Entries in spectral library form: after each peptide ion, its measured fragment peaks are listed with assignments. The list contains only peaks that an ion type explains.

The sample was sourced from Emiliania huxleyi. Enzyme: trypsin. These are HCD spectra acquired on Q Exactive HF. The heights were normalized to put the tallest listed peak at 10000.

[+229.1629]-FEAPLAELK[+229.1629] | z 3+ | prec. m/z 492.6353
102.0555: 1000 (E immonium)
120.0811: 870 (F immonium)
173.0923: 1022 (EA-CO internal)
183.1495: 951 (PL-CO internal)
201.0872: 1152 (EA internal)
211.1444: 360 (PL internal)
230.1705: 6777 (whole tag)
245.1813: 1304 (y2++)
349.2438: 637 (a1)
359.2495: 319 (y1-NH3)
376.2760: 10000 (y1)
377.2390: 1385 (b1)
478.2869: 800 (a2)
489.3603: 4226 (y2)
506.2818: 4783 (b2)
549.3238: 913 (a3)
577.3188: 9434 (b3)
600.3923: 549 (y3-H2O)
618.4031: 1031 (y3)
674.3715: 709 (b4)
689.4401: 745 (y4)
759.4612: 405 (a5)
787.4559: 1036 (b5)
858.4936: 300 (b6)
How sure: firm

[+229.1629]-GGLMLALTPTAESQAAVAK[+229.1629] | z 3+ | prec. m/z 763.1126
230.1706: 10000 (whole tag)
376.2762: 9111 (y1)
399.1874: 525 (PTAE internal)
447.3134: 5718 (y2)
457.2977: 819 (b3)
546.3818: 1159 (y3)
588.3375: 1125 (b4)
617.4191: 1350 (y4)
701.4221: 1139 (b5)
772.4597: 1235 (b6)
885.5439: 643 (b7)
986.5920: 714 (b8)
How sure: firm